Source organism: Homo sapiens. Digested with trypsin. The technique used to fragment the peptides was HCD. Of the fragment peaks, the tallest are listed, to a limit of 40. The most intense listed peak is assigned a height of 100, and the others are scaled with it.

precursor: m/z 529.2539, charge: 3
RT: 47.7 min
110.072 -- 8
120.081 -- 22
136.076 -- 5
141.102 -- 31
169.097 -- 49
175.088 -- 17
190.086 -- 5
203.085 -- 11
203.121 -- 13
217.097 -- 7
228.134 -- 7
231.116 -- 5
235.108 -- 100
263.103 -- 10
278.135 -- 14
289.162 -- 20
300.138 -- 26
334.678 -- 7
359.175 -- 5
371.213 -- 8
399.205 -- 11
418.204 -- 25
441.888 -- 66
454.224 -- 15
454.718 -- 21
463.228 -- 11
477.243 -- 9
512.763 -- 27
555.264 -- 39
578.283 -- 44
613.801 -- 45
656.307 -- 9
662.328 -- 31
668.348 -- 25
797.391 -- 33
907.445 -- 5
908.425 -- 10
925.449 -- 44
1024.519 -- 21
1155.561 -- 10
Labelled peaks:
289.16 y3+ +GGR
418.20 y4+ +Q(deam)
555.26 y5+ +H
278.14 y5++
668.35 y6+ +L
334.68 y6++
797.39 y7+ +E
925.45 y8+ +Q
463.23 y8++
1024.52 y9+ +V
512.76 y9++
1155.56 y10+ +M
578.28 y10++
613.80 y11++ +A
662.33 y12++ +P
441.89 y12+++
263.10 b2+ +DF
907.45 y8-H2O+
908.43 y8-NH3+
454.22 y8-H2O++
454.72 y8-NH3++
235.11 a2+
141.10 int(PA-CO)
169.10 int(PA)
203.09 int(AM)
203.12 int(MV-CO)
228.13 int(VQ)
231.12 int(MV)
300.14 int(PAM)
359.18 int(MVQ)
399.21 int(PAMV)
656.31 int(PAMVQE)
110.07 immonium H
120.08 immonium F
Assignment: DFPAMVQELHQ(deam)GGR - 0.99
Matched intensity: 94%; Bonds covered: 10 of 13